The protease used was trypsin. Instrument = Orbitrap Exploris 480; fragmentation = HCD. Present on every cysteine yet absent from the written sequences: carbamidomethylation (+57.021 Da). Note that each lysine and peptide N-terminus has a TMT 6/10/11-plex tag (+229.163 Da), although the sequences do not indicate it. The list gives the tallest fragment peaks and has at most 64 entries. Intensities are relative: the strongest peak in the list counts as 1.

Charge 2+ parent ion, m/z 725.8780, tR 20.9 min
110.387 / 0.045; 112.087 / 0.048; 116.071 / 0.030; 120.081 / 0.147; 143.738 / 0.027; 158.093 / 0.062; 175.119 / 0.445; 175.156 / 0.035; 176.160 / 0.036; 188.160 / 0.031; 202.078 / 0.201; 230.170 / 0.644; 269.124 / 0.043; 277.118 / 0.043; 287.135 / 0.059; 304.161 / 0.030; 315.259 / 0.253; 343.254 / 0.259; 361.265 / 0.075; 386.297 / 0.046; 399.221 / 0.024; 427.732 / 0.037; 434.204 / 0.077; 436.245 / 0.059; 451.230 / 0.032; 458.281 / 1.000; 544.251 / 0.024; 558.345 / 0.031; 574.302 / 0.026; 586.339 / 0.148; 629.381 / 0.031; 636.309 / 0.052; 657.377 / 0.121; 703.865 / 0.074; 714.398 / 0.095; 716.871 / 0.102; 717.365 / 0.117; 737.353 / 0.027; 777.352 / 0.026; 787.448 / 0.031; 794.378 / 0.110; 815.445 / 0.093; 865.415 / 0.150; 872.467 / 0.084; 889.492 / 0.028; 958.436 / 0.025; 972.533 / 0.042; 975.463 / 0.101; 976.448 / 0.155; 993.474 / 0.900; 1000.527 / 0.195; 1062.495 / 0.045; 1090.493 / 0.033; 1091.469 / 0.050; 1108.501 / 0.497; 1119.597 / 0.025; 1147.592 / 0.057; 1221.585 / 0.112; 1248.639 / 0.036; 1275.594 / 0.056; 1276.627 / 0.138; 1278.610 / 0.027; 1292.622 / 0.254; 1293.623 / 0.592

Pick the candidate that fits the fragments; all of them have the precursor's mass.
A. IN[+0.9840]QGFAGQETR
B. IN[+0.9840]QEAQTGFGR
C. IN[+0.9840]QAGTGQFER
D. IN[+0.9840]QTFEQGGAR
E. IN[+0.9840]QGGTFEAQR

Answer: C (IN[+0.9840]QAGTGQFER). b and y ions matched: 8 for A, 8 for B, 19 for C, 8 for D and 8 for E.

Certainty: near certain, 99%
What each peak is: 112.087: imm(R-NH3), 120.081: imm(F), 158.093: y1-NH3, 175.119: y1, 230.170: intact tag, 277.118: internal FE, 287.135: y2-NH3, 304.161: y2, 315.259: a1, 343.254: b1, 434.204: y3-NH3, 451.230: y3, 458.281: b2, 558.345: a3, 586.339: b3, 629.381: a4, 636.309: y5, 657.377: b4, 714.398: b5, 716.871: precursor-H2O^2, 717.365: precursor-NH3^2, 737.353: y6, 777.352: y7-NH3, 787.448: a6, 794.378: y7, 815.445: b6, 865.415: y8, 872.467: b7, 972.533: a8, 975.463: y9-H2O, 976.448: y9-NH3, 993.474: y9, 1000.527: b8, 1090.493: y10-H2O, 1091.469: y10-NH3, 1108.501: y10, 1119.597: a9, 1147.592: b9, 1248.639: a10, 1276.627: b10